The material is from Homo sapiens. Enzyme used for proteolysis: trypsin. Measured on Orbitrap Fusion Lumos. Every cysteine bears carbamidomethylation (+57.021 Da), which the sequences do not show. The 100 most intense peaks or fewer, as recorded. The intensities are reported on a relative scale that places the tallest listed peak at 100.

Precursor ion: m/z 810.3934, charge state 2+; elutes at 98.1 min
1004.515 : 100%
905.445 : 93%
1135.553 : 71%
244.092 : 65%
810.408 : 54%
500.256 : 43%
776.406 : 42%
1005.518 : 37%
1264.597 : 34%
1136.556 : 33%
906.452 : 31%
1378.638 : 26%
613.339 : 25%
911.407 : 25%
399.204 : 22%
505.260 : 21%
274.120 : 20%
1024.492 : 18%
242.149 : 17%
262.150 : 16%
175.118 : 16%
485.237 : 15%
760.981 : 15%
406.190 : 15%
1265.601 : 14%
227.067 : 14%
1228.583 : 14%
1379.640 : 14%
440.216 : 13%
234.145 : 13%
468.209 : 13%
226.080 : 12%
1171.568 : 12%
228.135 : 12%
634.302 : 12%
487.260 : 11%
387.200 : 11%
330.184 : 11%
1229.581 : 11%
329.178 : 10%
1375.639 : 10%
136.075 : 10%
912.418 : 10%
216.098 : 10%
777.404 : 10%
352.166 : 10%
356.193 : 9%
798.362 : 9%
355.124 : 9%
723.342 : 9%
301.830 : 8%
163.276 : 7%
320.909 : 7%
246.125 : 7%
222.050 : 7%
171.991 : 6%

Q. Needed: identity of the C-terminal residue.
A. Arginine, R.

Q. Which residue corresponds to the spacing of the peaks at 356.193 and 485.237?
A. Gap: 129.044 | Match: glutamate (E) | Residue mass: 129.043

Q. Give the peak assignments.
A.
ion	m/z
y1+	175.118
y2+	262.150
y4+	500.256
y5+	613.339
y6+	776.406
y7+	905.445
y8+	1004.515
y9+	1135.553
y10+	1264.597
y11+	1378.638
b3+	242.149
b4+	356.193
b5+	485.237
b13++	723.342
b5-NH3+	468.209
internal LN	228.135
immonium Y	136.075
y6+ isotope	777.404
y7+ isotope	906.452
y8+ isotope	1005.518
y9+ isotope	1136.556
y10+ isotope	1265.601
y11+ isotope	1379.640

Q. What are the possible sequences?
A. AGLNEMVEYITHSR
Match confidence: 99%
Further peaks fit a co-eluting peptide: DQFGFINYEVGDSK (2+, m/z 809.87): y2+ 234.145, b2+ 244.092, y4+ 406.190, y5+ 505.260, y6+ 634.302, y8+ 911.407, y9+ 1024.492, y10+ 1171.568, y11+ 1228.583